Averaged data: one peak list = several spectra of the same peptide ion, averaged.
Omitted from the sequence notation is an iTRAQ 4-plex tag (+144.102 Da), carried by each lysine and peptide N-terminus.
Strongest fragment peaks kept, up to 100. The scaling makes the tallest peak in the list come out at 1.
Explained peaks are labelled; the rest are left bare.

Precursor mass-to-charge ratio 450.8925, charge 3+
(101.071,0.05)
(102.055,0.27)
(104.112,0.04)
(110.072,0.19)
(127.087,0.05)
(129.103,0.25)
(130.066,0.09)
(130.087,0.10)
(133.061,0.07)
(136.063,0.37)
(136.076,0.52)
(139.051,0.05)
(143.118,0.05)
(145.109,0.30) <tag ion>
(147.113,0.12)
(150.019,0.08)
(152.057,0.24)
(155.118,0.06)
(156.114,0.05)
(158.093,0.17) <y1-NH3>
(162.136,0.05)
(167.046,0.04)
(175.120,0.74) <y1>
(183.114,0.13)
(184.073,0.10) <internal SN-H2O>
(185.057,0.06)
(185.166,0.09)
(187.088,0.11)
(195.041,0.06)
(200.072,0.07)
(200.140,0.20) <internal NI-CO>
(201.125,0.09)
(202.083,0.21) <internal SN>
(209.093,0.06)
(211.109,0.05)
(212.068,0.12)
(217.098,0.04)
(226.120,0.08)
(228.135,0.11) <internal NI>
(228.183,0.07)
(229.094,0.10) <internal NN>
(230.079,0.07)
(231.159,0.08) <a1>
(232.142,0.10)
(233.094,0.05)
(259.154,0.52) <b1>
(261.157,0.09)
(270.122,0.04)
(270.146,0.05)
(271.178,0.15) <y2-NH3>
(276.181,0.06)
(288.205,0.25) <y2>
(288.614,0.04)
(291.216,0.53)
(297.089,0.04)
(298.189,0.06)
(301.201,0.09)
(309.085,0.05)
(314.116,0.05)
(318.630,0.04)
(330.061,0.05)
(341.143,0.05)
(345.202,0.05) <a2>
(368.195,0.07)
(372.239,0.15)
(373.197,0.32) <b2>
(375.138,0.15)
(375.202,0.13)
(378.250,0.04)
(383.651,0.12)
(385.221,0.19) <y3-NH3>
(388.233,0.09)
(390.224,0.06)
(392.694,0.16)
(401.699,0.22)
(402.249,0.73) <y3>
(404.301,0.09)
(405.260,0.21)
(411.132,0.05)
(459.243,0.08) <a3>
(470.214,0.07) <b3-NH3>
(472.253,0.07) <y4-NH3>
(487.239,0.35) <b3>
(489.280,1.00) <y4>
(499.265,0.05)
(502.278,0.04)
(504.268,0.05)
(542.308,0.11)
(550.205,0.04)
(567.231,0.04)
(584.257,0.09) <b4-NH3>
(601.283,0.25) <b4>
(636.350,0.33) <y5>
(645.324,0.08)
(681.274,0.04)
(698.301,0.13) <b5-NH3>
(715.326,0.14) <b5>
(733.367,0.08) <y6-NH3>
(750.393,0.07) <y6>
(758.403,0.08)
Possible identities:
* NNNNNFSNIR (confidence 99%)
Modified residues: only the fixed ones
Explained intensity: 48%

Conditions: The biological material was derived from Plasmodium falciparum. Fragmentation was carried out by HCD.